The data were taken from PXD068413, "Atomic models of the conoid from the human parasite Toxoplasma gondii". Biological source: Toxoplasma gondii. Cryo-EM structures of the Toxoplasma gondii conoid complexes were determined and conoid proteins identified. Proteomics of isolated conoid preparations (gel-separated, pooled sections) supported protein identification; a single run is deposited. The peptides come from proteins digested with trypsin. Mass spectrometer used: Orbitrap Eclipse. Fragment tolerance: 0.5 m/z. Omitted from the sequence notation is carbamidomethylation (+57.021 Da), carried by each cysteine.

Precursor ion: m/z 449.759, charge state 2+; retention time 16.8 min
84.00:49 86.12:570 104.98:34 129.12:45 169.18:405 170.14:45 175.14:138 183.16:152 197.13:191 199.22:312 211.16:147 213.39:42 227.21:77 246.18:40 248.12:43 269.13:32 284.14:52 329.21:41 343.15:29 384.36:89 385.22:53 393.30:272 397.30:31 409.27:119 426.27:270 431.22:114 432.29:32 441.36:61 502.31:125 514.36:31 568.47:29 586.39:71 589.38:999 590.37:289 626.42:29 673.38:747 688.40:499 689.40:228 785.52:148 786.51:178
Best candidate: LPVSAGQAR
Estimated confidence: confident, 99%
Modified residues: none | Backbone bonds with an ion: 7 of 8 | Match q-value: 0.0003 | From protein: B-box zinc finger domain-containing protein (TGME49_299190, A0A125YX97) | Species: Toxoplasma gondii | Precursor neutral mass: 897.503 Da | Stretches of unproven order: G6-Q7
Peak labels: 589.38 (y6) | 688.40 (y7) | 590.37 (y6 13C) | 393.30 (y8++) | 689.40 (y7 13C) | 183.16 (a2) | 785.52 (y8) | 211.16 (b2) | 175.14 (y1) | 502.31 (y5) | 431.22 (y4) | 384.36 (y8-H2O++) | 246.18 (y2) | 432.29 (y4 13C) | 397.30 (b4)